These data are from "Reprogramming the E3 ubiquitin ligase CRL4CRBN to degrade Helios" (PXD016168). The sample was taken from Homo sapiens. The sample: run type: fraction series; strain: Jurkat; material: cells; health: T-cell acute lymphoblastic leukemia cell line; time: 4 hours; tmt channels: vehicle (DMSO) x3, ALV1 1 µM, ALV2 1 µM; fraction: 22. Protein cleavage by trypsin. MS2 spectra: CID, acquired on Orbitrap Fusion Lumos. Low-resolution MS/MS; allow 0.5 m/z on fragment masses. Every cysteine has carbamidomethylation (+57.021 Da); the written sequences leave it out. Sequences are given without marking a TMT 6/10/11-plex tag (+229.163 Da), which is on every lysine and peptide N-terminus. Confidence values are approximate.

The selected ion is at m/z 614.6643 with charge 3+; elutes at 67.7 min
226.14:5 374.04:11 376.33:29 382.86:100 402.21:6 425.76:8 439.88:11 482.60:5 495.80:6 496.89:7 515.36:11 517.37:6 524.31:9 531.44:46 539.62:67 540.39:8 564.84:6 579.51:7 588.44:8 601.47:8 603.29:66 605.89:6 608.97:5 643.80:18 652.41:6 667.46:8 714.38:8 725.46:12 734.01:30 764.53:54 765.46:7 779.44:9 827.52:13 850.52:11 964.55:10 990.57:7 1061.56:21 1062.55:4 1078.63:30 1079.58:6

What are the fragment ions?
y1 376.33
y3 667.46
y4 764.53
y4^2+ 382.86
y5^2+ 439.88
y6^2+ 496.89
y10^2+ 714.38
b5 779.44
b6 850.52
b6^2+ 425.76
b7 964.55
b8 1078.63
b9^2+ 588.44
b10^2+ 652.41
b11^2+ 734.01
b8-NH3 1061.56
b8^2+ or y2 539.62
precursor-H2O^3+ 608.97
y4 13C 765.46
b8-NH3 13C 1062.55
b8 13C 1079.58

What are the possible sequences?
DAYSLANNPQYK [confident]